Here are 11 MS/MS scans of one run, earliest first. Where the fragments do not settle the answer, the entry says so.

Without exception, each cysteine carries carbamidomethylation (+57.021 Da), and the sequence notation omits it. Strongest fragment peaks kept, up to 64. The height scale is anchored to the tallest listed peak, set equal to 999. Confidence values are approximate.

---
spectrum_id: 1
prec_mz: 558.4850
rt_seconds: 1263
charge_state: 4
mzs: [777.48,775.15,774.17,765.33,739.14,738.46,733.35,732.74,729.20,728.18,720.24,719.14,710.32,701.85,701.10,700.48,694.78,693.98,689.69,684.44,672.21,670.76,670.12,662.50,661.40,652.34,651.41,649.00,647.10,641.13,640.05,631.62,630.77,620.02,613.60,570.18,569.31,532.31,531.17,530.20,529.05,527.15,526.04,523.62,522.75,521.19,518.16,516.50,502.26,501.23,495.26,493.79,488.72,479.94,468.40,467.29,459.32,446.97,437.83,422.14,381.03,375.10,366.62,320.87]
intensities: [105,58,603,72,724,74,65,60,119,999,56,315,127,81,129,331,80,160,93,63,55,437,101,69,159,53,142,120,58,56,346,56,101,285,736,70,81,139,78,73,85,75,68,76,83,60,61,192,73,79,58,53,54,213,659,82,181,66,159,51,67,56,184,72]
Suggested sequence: QKTCCVDTTSDFHTCQDK 0.99
Mods: only the fixed ones
Formula: C88H139N27O35S3
Monoisotopic mass: 2229.9089 Da
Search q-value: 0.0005
Peaks accounted for: y7^2+ 468.40 | b4 518.16 | y4-H2O 532.31 | y9^2+ 569.31 | y10^2+ 620.02 | b11^2+ 649.00 | y5 651.41 | y5 iso1 652.34 | y11^2+ 670.76 | y12^2+ 728.18 | y13^2+ or b6 777.48

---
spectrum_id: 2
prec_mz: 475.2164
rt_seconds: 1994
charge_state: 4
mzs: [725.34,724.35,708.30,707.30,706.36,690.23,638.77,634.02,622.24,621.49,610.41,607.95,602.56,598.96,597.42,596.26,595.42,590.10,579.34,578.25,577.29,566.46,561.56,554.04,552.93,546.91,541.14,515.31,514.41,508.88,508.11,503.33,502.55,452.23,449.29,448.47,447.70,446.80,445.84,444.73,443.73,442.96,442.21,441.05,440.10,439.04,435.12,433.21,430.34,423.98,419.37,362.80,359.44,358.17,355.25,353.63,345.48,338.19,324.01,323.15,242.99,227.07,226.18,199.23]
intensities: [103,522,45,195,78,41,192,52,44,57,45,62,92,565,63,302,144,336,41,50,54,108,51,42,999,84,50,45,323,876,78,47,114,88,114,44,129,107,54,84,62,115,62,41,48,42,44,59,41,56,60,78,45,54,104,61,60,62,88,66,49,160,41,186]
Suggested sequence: NQDQHGSFKMCLNYR 0.95
Mods: only the fixed ones
Formula: C79H120N26O25S2
Monoisotopic mass: 1896.8359 Da
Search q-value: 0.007
Peaks accounted for: b2 242.99 | y2 338.19 | b3 358.17 | y3 452.23 | y12^3+ 514.41 | y13^3+ 552.93 | y8^2+ 566.46 | y10^2+ 638.77 | y5-H2O or y11^2+ 707.30

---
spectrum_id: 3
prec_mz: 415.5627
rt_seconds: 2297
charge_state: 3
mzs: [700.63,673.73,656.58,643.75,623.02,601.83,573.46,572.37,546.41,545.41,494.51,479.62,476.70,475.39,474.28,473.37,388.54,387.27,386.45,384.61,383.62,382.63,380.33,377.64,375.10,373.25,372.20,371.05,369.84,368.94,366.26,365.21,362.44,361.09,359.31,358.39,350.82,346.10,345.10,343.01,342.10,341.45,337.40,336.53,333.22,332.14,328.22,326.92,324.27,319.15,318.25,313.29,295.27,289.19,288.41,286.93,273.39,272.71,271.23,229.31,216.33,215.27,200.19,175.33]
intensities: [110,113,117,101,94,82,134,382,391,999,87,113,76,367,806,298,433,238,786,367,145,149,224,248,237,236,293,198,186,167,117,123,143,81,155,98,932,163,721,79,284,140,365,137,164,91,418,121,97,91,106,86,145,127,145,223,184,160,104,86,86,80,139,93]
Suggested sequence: unidentified

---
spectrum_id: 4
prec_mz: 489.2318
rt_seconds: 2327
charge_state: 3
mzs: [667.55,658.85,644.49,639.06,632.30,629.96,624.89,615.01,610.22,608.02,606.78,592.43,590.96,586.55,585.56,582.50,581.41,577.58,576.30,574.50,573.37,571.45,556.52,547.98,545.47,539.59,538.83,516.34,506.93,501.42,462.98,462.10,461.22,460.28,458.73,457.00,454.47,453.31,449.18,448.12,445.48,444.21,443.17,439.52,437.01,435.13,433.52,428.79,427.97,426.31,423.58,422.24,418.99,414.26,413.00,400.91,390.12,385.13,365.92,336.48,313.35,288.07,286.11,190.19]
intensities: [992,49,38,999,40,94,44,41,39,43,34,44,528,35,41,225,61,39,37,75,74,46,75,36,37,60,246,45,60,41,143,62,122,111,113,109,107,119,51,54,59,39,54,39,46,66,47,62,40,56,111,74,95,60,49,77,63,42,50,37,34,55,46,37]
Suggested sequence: HGLDNYRGYSLGN 0.95
Mods: none
Formula: C63H92N20O21
Monoisotopic mass: 1464.6746 Da
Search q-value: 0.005
Peaks accounted for: y4 390.12 | b9^2+ 538.83 | b10^2+ 582.50 | y6 610.22 | b11-H2O^2+ 629.96 | b11^2+ 639.06 | b12^2+ 667.55

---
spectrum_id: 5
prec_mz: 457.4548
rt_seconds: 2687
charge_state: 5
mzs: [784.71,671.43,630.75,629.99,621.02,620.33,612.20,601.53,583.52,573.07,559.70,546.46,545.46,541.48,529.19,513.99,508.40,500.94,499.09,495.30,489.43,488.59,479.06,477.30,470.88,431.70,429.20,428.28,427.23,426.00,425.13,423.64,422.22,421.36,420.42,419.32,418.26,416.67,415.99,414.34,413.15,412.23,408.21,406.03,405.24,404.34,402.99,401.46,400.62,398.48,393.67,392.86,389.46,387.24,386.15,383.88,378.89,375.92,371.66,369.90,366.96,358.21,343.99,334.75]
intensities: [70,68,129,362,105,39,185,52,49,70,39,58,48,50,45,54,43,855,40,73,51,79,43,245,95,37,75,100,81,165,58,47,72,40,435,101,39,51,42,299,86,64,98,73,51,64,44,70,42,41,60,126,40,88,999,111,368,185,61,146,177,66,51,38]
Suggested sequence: ALHFDSIAGLGGSTQTKVQKPK 0.90
Mods: none
Formula: C101H167N29O31
Monoisotopic mass: 2282.2383 Da
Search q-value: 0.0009
Peaks accounted for: b7^2+ 392.86 | y12^3+ 420.42 | b8^2+ 428.28 | y14^3+ 477.30 | y15^3+ 500.94 | y12-H2O^2+ 621.02 | y12^2+ 629.99 | b6 671.43

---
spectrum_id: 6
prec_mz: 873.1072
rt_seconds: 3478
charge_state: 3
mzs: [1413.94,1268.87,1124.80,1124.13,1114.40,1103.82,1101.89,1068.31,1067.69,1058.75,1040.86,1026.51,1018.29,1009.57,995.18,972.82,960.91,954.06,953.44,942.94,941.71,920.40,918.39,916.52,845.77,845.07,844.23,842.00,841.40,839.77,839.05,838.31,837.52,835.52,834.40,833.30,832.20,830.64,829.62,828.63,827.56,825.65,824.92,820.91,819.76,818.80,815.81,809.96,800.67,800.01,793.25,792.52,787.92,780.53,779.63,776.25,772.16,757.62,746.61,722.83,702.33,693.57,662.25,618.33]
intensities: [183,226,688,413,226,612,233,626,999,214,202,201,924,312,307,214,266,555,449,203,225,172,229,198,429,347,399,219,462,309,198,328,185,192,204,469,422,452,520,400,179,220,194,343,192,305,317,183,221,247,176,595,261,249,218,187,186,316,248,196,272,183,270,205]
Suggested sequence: ELKIVEGECGLTGKEEVQAEVGSR 0.90
Mods: only the fixed ones
Formula: C109H185N31O41S
Monoisotopic mass: 2616.3065 Da
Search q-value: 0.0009
Peaks accounted for: y6 618.33 | y7 746.61 | y8-H2O 827.56 | y8 845.77 | y19^2+ 1018.29 | b9 1058.75 | y20^2+ 1067.69 | y10 1103.82 | y21^2+ 1124.13

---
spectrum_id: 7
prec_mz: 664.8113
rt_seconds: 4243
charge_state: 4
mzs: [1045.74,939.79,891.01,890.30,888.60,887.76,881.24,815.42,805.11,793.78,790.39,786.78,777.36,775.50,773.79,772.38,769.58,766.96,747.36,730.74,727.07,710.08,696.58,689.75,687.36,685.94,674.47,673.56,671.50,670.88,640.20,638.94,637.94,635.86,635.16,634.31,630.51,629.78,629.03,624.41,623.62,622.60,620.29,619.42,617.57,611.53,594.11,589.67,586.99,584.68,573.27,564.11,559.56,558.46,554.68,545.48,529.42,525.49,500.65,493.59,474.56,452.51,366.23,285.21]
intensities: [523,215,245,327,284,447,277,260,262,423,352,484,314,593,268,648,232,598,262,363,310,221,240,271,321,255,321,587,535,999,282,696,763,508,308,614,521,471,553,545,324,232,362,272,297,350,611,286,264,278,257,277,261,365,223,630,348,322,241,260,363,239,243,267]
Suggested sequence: none found

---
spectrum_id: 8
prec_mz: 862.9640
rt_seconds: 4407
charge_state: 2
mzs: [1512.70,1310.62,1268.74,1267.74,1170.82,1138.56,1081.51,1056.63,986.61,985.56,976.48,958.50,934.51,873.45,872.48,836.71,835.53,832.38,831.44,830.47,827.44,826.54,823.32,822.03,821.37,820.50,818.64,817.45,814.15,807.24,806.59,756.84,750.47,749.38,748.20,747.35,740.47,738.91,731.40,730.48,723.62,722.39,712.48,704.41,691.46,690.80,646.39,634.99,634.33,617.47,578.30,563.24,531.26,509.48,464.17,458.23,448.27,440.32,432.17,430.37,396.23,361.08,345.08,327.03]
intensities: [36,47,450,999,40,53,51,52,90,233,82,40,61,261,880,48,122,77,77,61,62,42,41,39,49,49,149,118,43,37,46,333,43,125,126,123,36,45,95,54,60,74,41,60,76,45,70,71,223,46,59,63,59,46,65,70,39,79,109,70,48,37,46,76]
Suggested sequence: ISGSIPNALPEQTELR 0.99
Mods: none
Formula: C74H125N21O26
Monoisotopic mass: 1723.9105 Da
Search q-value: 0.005
Peaks accounted for: b4 345.08 | a5 430.37 | b5-H2O 440.32 | b5 458.23 | y11^2+ 634.33 | y5 646.39 | a8 712.48 | b8-H2O 722.39 | b8 740.47 | y15^2+ 806.59 | b9-H2O 835.53 | b9-H2O iso1 836.71 | y7 872.48 | y7 iso1 873.45 | y8 985.56 | y8 iso1 986.61 | y9 1056.63 | y10 1170.82 | y11 1267.74 | y11 iso1 1268.74

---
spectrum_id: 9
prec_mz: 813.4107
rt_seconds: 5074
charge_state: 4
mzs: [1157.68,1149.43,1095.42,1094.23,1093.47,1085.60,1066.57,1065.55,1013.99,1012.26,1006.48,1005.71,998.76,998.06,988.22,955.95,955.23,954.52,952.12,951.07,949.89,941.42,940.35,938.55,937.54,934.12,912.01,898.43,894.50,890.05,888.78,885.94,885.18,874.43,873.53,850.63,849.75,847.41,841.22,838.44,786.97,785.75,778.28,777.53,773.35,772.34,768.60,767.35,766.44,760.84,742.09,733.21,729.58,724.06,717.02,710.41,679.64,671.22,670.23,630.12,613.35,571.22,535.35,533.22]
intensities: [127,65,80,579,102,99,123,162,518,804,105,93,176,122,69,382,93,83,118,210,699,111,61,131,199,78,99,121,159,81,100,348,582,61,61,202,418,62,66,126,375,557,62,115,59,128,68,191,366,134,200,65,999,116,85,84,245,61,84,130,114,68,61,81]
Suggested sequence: AAMAPLCAAPLCAALLCAAAGLGGLRCEAPPR 0.40
Peaks accounted for: y6 729.58 | y17^2+ 885.18 | b19^2+ 949.89 | b10 954.52 | y8 998.76 | b21^2+ 1013.99 | y22^2+ 1149.43

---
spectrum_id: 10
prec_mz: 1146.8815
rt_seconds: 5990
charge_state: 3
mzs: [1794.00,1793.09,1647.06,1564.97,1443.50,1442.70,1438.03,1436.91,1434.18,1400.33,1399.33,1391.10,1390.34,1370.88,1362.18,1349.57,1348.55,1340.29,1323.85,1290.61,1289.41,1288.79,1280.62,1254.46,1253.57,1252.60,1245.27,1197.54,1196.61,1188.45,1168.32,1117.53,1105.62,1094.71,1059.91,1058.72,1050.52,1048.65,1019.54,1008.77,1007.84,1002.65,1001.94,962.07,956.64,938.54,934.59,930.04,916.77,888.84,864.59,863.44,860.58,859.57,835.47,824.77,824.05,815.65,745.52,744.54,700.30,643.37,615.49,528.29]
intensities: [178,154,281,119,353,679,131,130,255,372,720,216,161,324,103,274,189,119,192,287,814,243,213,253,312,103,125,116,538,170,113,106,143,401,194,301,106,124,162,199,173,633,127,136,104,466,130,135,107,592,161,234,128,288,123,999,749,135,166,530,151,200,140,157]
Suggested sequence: [Gln->pyro-Glu]-QFCHSGYANGFALKVEPSQFGRDDTALNGIR 0.99
Mods: cyclisation to pyroglutamate on the N-terminus
Formula: C151H224N44O47S
Monoisotopic mass: 3437.6211 Da
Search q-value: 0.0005
Peaks accounted for: a4 528.29 | b5 or y6 643.37 | b6 700.30 | y7 744.54 | y7 iso1 745.52 | y15^2+ 824.05 | y8 859.57 | y8 iso1 860.58 | b7 863.44 | b7 iso1 864.59 | y16^2+ 888.84 | b8 934.59 | y9-H2O or b26^3+ 956.64 | y27^3+ 962.07 | y28^3+ 1007.84 | b9 1048.65 | y19^2+ 1058.72 | b10 1105.62 | y22^2+ 1196.61 | b11 1252.60 | y23^2+ 1253.57 | y24^2+ 1288.79 | b24^2+ 1348.55 | b26^2+ 1434.18 | y27^2+ 1442.70 | b14 1564.97 | y15 1647.06 | b16 1793.09 | b16 iso1 1794.00

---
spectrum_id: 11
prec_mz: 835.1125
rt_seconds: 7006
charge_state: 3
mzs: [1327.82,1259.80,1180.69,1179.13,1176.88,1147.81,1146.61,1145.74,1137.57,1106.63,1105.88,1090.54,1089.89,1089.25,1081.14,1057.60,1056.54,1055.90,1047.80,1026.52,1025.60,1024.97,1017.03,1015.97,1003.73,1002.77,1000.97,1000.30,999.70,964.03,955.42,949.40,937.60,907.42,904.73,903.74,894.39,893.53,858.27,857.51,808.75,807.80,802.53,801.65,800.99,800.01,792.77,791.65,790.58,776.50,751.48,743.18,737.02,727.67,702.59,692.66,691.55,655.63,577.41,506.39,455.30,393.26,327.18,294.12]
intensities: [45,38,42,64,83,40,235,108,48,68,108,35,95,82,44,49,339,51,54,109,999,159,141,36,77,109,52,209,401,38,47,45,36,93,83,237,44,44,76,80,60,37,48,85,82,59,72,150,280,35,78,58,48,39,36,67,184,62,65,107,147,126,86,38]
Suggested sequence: NVRQPSSVDSQTAMVLVNAIVFK 0.99
Mods: none
Formula: C109H183N31O34S
Monoisotopic mass: 2502.3264 Da
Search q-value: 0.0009
Peaks accounted for: y3 393.26 | y4 506.39 | y6 691.55 | y6 iso1 692.66 | y7 790.58 | y7 iso1 791.65 | b15^2+ 800.99 | b16^2+ 857.51 | y8 903.74 | y8 iso1 904.73 | b17^2+ 907.42 | b18^2+ 964.03 | b19^2+ 999.70 | y9 1002.77 | b20^2+ 1056.54 | b21^2+ 1105.88 | y21^2+ 1145.74 | b22^2+ 1179.13 | b11-H2O 1180.69

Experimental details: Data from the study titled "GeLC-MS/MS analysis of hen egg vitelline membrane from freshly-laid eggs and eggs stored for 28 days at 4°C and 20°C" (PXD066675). Sample source (organism): Gallus gallus. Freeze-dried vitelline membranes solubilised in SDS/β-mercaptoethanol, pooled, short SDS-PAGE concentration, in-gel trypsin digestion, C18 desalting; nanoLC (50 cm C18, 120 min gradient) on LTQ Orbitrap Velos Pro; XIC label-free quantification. Conditions of this sample: strain: Lohmann Tradition laying hens; material: egg vitelline membrane; time: 28 days storage; treatment: storage at 4 °C. Protein cleavage by trypsin. The instrument was LTQ Orbitrap Velos. Fragment tolerance: 0.5 m/z.